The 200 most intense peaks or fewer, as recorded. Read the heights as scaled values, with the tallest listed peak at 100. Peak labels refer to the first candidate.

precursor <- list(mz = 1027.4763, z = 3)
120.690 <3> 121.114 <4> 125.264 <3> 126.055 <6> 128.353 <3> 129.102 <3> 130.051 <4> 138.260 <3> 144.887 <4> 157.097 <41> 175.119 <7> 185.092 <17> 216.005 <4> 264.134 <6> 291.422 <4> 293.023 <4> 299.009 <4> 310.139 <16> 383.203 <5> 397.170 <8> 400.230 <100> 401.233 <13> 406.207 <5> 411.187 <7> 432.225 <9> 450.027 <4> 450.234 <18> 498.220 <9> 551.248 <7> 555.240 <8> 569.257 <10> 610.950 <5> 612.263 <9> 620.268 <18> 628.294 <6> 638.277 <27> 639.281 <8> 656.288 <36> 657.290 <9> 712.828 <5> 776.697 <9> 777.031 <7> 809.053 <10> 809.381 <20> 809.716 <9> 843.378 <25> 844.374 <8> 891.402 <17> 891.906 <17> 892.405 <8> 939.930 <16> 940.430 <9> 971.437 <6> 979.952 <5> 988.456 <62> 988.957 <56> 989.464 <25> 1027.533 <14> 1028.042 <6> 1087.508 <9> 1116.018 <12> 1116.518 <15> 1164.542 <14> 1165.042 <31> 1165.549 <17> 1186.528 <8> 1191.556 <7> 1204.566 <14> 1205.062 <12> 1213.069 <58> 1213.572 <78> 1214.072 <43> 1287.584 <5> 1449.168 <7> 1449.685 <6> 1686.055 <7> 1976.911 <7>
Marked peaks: none made
Best hit: no peptide assigned

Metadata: Enzymatic digestion was performed using trypsin. MS used: Orbitrap Fusion.